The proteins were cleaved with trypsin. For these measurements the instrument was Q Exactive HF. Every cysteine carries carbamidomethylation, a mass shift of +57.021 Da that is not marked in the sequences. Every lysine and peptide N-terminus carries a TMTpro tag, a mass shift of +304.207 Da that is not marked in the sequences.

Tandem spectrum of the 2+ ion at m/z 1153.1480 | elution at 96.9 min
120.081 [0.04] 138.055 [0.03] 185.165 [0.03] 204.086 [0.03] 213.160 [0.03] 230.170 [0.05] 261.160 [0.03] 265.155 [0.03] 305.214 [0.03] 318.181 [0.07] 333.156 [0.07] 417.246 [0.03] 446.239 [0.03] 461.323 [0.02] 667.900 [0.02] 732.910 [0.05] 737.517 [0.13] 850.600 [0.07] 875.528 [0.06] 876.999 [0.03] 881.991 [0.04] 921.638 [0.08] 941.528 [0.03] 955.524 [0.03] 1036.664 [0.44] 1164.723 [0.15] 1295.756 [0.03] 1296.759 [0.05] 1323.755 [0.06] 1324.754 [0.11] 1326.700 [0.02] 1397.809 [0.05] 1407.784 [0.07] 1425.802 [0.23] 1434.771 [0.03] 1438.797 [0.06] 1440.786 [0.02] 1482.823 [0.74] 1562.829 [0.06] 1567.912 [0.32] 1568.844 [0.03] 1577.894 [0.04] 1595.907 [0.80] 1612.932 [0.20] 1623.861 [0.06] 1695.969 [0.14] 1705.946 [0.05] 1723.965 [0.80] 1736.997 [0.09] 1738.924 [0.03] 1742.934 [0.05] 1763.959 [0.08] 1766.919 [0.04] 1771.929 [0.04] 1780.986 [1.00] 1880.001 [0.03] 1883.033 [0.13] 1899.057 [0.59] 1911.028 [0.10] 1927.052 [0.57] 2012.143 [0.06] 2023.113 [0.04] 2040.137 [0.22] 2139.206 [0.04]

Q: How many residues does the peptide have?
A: Peptide length = 15 residues.

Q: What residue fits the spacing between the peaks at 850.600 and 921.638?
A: That is a gap of 71.038, so it matches alanine (A) (residue mass 71.037).

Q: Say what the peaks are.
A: 265.155 [y2], 737.517 [b1], 850.600 [b2], 921.638 [b3], 1036.664 [b4], 1164.723 [b5], 1324.754 [b6], 1425.802 [b7], 1482.823 [b8], 1595.907 [b9], 1723.965 [b10], 1780.986 [b11], 1407.784 [b7-H2O], 732.910 [b8-H2O^2], 1577.894 [b9-H2O], 1705.946 [b10-H2O], 1763.959 [b11-NH3], 881.991 [b11-H2O^2], 1911.028 [b12-NH3], 955.524 [b12-H2O^2], 2023.113 [b13-H2O], 1296.759 [a6], 1397.809 [a7], 1567.912 [a9], 1695.969 [a10], 185.165 [internal LV-CO], 213.160 [internal LV], 261.160 [internal FL], 318.181 [internal GFL], 333.156 [internal QGF], 446.239 [internal LQGF], 120.081 [imm F], 305.214 [tag ion]

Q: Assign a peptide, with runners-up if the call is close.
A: KLADQCTGLQGFLVF
Probability: 99%
Alternative assignments: n/a

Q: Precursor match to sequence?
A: The deviation from the calculated m/z of 1153.1471 is +0.7 ppm.

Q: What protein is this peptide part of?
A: Tubulin alpha-1A chain (Tuba1a, P68370), residues 124 to 138 (shared; other genes: 3).

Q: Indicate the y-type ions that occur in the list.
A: y2.